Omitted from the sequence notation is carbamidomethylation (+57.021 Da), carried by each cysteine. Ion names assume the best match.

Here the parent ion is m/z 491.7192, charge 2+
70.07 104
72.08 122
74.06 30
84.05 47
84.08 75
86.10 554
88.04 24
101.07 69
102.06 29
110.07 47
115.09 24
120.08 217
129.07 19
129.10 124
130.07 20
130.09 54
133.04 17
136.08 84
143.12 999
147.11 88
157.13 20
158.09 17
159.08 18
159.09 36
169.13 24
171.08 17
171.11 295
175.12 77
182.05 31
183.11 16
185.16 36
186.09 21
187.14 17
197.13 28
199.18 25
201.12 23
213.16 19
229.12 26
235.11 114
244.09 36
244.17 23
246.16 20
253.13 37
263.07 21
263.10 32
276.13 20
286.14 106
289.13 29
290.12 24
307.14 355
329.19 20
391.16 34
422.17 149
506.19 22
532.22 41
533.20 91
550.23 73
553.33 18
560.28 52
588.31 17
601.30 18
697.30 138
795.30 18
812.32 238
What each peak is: y1 (147.11) | y2 (307.14) | y3 (422.17) | y4 (550.23) | y5 (697.30) | y6 (812.32) | b2 (171.11) | b3 (286.14) | y1-H2O (129.10) | y1-NH3 (130.09) | y2-H2O (289.13) | y2-NH3 (290.12) | y4-H2O (532.22) | y4-NH3 (533.20) | y6-NH3 (795.30) | a2 (143.12) | int LD-CO (201.12) | int LD (229.12) | int DF-CO (235.11) | int QD (244.09) | int DF (263.10) | int FQ (276.13) | int DFQ (391.16) | int DFQD (506.19) | immonium Q-NH3 (84.05) | immonium K-NH3 (84.08) | immonium L/I (86.10) | immonium D (88.04) | immonium Q (101.07) | immonium F (120.08) | immonium C(cam) (133.04)
Suggested sequence: GLDFQDCK (secure, 99%)
Chemical formula: C41H63N11O15S
Precursor error: +1.3 ppm
Explained intensity: 79%
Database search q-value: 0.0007
Protein match: Uncharacterized protein (SMACR_01977, A0A8S8ZPR4)
Protein positions: 96-103
Taxon: Sordaria macrospora
Observed mass: 981.424 Da

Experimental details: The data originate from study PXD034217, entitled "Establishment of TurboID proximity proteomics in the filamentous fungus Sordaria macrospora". Sample species: Sordaria macrospora. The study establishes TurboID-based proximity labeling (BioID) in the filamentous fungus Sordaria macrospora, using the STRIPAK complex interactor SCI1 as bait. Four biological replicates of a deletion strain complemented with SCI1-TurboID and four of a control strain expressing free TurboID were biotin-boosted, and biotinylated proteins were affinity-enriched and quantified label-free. Sample details: material: mycelium; medium: Sordaria Westergaard's medium with 50 nM biotin and 40 mg/L arginine; time: 4 days growth; treatment: biotin boost 10 µM, 30 min; extract: biotin affinity purification (Strep-Tactin). Proteolytic enzyme: trypsin. The instrument was Q Exactive HF. Peaks come from MaxQuant's processed lists, in which most multiply charged fragments are given as 1+.